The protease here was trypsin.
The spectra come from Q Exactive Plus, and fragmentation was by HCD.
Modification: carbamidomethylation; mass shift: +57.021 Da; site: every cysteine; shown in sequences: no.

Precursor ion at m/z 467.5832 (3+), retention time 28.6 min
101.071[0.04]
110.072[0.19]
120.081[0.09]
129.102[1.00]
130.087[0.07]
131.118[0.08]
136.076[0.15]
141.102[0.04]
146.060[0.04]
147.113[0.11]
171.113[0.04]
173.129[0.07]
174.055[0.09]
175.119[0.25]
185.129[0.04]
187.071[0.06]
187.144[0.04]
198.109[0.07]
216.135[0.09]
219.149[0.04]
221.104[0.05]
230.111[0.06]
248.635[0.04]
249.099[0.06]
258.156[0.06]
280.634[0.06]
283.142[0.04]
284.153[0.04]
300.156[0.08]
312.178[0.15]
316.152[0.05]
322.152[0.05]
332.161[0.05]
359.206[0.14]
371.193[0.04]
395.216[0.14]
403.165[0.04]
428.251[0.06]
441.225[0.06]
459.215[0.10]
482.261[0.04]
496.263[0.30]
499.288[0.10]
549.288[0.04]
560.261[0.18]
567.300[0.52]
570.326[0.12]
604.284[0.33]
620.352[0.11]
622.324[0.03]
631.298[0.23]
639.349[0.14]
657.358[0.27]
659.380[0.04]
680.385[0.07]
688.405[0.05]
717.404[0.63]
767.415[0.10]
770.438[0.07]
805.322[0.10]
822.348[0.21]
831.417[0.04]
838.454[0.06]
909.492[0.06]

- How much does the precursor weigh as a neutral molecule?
  M = (m/z − 1.00728) × 3 = 1399.728 Da.

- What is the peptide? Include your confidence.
  KGEIAASIATHM[Oxidation]R
Assignment confidence: 0.99

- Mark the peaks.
  110.07 [Imm-H] | 175.12 [y1] | 198.11 [y3-CH4SO(2+)] | 230.11 [y3(2+)] | 248.64 [y4-CH4SO(2+)] | 258.16 [y2-CH4SO] | 280.63 [y4(2+)] | 284.15 [y5-CH4SO(2+)] | 300.16 [internal-GEI] | 316.15 [y5(2+)] | 322.15 [y2] | 371.19 [internal-GEIA] | 395.22 [y3-CH4SO] | 428.25 [b4] | 459.22 [y3] | 482.26 [b5-NH3] | 496.26 [y4-CH4SO] | 499.29 [b5] | 560.26 [y4] | 567.30 [y5-CH4SO] | 570.33 [b6] | 631.30 [y5] | 639.35 [b7-H2O] | 657.36 [b7] | 680.39 [y6-CH4SO] | 767.42 [y7-CH4SO] | 770.44 [b8] | 831.42 [y7] | 838.45 [y8-CH4SO] | 909.49 [y9-CH4SO]

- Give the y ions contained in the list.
  y1, y2, y3, y4, y5 and y7.

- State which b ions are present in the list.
  b4, b5, b6, b7 and b8.

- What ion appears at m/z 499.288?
  m/z 499.288 is due to b5, that is, the first 5 residues (KGEIA), charge 1+.